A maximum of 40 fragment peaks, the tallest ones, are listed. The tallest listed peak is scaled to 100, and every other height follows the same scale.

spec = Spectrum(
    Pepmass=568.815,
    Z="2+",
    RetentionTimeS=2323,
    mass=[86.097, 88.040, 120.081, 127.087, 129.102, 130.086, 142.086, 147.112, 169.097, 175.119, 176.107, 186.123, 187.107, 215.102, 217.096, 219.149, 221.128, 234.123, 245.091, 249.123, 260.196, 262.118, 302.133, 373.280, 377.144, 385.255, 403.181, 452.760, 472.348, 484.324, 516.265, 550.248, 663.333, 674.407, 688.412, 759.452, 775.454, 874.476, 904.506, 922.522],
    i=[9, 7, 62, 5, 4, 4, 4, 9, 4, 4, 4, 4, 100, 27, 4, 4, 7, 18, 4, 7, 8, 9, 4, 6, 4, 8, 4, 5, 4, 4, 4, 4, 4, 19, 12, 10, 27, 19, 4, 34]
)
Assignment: DVFTSDVILK [confident]
Chemical formula: C52H85N11O17 | Monoisotopic mass: 1135.6125 Da | Share of listed intensity explained: 73% | Bond coverage: 8 of 9 | Species: Nezara viridula | Neutral mass: 1135.615 Da | Order taken from the database: D1-V2
Marked peaks:
imm. L/I: 86.097
a1: 88.040
imm. F: 120.081
y1-H2O: 129.102
y1-NH3: 130.086
y1: 147.112
a2: 187.107
b2: 215.102
int(FT-CO): 221.128
int(FT): 249.123
y2: 260.196
int(SDV): 302.133
y3: 373.280
int(TSDV): 403.181
y8-H2O++: 452.760
y4: 472.348
b5: 550.248
y6: 674.407
y7: 775.454
y8-H2O: 904.506
y8: 922.522
Probably co-isolated: NFDAGFVPLR, 2+, precursor 568.30. Ions: y1 175.119, b2 262.118, b3 377.144, y3 385.255, y4 484.324, y6 688.412, y7 759.452, y8 874.476

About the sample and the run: The sample was prepared from Nezara viridula. The sample: material: salivary glands; sex and stage: mature female; extract: soluble protein extract, trypsin digest. Digestion of the proteins employed trypsin. Spectra from Q Exactive Plus.